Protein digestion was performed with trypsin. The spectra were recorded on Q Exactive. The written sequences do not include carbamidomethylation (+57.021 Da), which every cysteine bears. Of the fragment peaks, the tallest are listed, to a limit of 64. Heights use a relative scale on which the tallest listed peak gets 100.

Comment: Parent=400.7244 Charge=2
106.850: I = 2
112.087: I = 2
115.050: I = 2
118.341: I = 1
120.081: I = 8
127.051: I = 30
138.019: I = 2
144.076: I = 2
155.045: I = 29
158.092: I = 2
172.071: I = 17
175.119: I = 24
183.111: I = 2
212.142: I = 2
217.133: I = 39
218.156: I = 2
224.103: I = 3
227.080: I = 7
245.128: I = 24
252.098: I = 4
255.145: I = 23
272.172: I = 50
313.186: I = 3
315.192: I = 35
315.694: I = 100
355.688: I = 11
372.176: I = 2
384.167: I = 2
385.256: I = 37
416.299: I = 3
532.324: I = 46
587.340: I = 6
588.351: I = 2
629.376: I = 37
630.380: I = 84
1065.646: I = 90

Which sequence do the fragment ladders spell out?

The precursor m/z of 400.7244 at charge 2+ translates to a neutral mass of 799.434 Da.

y-ion ladder, read starting at the C-terminus, from H2O plus a proton (19.018):
y1 175.119: +156.101 = R
y2 272.172: +97.053 = P
y3 385.256: +113.084 = L/I
y4 532.324: +147.068 = F
y5 629.376: +97.052 = P
What remains between the final y ion and the whole peptide (MH+)? 171.07 = a gap that may be G + N (this step gives no order)

These singly charged ions give only part of the sequence: [171.07 Da]PFLPR. L is written for L/I.

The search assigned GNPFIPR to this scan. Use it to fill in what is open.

171.07 Da is GN, whose residues add up to 171.064.
Whole peptide: calculated 799.434 Da, measured 799.434.

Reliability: almost certain
Peak labels: {"112.087": "immonium R-NH3", "120.081": "immonium F", "144.076": "a2", "155.045": "b2-NH3", "158.092": "y1-NH3", "172.071": "b2", "175.119": "y1", "217.133": "PF-CO internal", "245.128": "PF internal", "252.098": "b3-NH3", "255.145": "y2-NH3", "272.172": "y2", "315.192": "y5++", "385.256": "y3", "532.324": "y4", "629.376": "y5"}